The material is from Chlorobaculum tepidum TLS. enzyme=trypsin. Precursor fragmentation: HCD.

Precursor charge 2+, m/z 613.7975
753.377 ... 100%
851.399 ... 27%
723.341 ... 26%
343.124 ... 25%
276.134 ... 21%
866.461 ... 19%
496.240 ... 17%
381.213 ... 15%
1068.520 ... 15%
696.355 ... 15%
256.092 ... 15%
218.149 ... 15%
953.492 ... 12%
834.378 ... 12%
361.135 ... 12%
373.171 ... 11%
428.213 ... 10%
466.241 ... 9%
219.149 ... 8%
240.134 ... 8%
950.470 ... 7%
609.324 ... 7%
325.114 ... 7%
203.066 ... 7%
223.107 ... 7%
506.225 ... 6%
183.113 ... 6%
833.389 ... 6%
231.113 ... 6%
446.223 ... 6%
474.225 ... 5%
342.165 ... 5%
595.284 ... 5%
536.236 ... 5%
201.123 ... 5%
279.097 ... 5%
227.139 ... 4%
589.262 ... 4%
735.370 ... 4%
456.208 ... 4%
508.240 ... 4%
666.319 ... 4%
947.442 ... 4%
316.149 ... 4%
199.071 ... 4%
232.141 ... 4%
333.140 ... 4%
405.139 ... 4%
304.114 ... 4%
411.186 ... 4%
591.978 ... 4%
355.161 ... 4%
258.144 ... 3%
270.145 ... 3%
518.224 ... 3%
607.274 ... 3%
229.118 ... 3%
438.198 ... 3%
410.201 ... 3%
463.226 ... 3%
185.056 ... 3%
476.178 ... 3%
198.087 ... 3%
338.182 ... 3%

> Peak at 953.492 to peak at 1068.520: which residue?
The peaks are 115.028 apart, matching aspartate (D) with residue mass 115.027.

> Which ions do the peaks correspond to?
185.056 -> int(DS-H2O); 201.123 -> y2-NH3+; 203.066 -> int(DS); 218.149 -> y2+; 229.118 -> int(ID); 240.134 -> int(SIG-H2O); 256.092 -> b3-H2O+; 258.144 -> int(SIG); 279.097 -> int(DY); 304.114 -> int(TDS); 316.149 -> int(DSI); 333.140 -> a4+; 343.124 -> b4-H2O+; 361.135 -> b4+; 373.171 -> int(DSIG); 381.213 -> y3+; 456.208 -> b5-H2O+; 496.240 -> y4+; 609.324 -> y5+; 696.355 -> y6+; 735.370 -> y7-H2O+; 753.377 -> y7+; 866.461 -> y8+; 953.492 -> y9+; 1068.520 -> y10+

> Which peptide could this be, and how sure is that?
GTDSIGSIDYAK
Est. probability: 0.99

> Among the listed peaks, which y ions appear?
y2, y3, y4, y5, y6, y7, y8, y9 and y10.